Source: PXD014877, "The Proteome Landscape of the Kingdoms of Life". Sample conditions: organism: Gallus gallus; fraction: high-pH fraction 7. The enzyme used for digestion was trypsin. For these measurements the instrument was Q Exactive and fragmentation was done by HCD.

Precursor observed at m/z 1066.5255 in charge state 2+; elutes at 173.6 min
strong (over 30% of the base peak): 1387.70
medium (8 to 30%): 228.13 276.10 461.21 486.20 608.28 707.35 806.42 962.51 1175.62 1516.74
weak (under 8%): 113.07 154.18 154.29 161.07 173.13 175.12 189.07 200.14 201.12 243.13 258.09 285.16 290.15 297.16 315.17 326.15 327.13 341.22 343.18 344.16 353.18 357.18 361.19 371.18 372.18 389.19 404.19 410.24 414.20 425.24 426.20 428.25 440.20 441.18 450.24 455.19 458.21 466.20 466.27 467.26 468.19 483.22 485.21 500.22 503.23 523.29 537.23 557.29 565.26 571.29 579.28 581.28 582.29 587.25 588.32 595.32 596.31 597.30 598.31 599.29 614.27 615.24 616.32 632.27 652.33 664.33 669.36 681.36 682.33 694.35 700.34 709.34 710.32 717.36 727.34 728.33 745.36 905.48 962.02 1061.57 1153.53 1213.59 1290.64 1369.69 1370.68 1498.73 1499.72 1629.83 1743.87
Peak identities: 175.12 (y1 +R), 290.15 (y2 +D), 404.19 (y3 +N), 461.21 (y4 +G), 608.28 (y5 +F), 707.35 (y6 +V), 806.42 (y7 +V), 905.48 (y8 +V), 962.51 (y9 +G), 1061.57 (y10 +V), 1175.62 (y11 +N), 1290.64 (y12 +D), 1387.70 (y13 +P), 694.35 (y13(2+)), 1516.74 (y14 +E), 1629.83 (y15 +L), 1743.87 (y16 +N), 189.07 (b2 +GM), 276.10 (b3 +S), 389.19 (b4 +L), 503.23 (b5 +N), 616.32 (b6 +L), 745.36 (b7 +E), 1369.69 (y13-18), 1370.68 (y13-17), 1498.73 (y14-18), 1499.72 (y14-17), 258.09 (b3-18), 371.18 (b4-18), 486.20 (b5-17), 598.31 (b6-18), 599.29 (b6-17), 727.34 (b7-18), 728.33 (b7-17), 1153.53 (b11-17), 161.07 (a2), 361.19 (a4), 717.36 (a7), 173.13 (internal SL-28), 200.14 (internal LN-28), 201.12 (internal SL), 228.13 (internal LN), 243.13 (internal LE), 297.16 (internal SLN-18), 315.17 (internal SLN), 327.13 (internal PDN), 341.22 (internal LNL), 357.18 (internal NLE), 426.20 (internal PDNV), 428.25 (internal SLNL), 483.22 (internal PDNVG), 582.29 (internal PDNVGV)
Top candidate: GMSLNLEPDNVGVVVFGNDR
Estimated probability: 0.99
Modified residues: none
Formula: C91H146N26O31S
Monoisotopic mass: 2131.0368 Da
Precursor error: -0.2 ppm
Explained intensity: 79%
Backbone bonds with an ion: 18 of 19
Precursor neutral mass: 2131.036 Da